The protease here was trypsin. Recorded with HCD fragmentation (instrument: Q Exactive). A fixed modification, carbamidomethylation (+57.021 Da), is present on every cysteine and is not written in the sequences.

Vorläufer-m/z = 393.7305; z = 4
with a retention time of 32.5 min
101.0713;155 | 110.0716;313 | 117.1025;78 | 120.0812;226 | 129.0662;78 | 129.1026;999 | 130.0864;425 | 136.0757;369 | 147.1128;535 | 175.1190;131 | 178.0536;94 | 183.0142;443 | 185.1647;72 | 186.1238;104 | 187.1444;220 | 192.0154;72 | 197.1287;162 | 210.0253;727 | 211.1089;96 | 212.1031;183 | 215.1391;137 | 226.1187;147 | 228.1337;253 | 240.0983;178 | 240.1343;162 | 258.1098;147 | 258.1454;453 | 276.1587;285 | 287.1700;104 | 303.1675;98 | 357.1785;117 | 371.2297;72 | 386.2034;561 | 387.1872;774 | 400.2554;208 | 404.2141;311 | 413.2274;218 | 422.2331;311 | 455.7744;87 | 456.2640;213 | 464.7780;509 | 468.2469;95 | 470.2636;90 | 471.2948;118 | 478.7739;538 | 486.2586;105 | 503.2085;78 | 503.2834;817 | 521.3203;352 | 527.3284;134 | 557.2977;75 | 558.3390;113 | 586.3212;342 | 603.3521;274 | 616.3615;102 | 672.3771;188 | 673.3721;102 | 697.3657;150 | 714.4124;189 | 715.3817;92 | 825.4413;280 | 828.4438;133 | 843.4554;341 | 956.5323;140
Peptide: KGTLADKEIIVQEK (0.99)
Chemical formula: C69H122N18O23
Intensity explained: 62%
Fragment ions: {"y1": 147.11, "y2": 276.16, "y3": 404.21, "y4": 503.28, "y5": 616.36, "b2": 186.12, "b3": 287.17, "b4": 400.26, "b5": 471.29, "b6": 586.32, "b7": 714.41, "b8": 843.46, "b8++": 422.23, "b9": 956.53, "b9++": 478.77, "y1-H2O": 129.10, "y1-NH3": 130.09, "y2-H2O": 258.15, "y3-H2O": 386.20, "y3-NH3": 387.19, "y4-NH3": 486.26, "b8-H2O": 825.44, "b8-H2O++": 413.23, "b9-NH3++": 470.26, "internal TL-CO": 187.14, "internal TL-H2O": 197.13, "internal TL": 215.14, "internal VQ": 228.13, "internal QE-H2O": 240.10, "internal QE": 258.11, "internal VQE": 357.18, "internal KEI": 371.23, "Imm-Q": 101.07}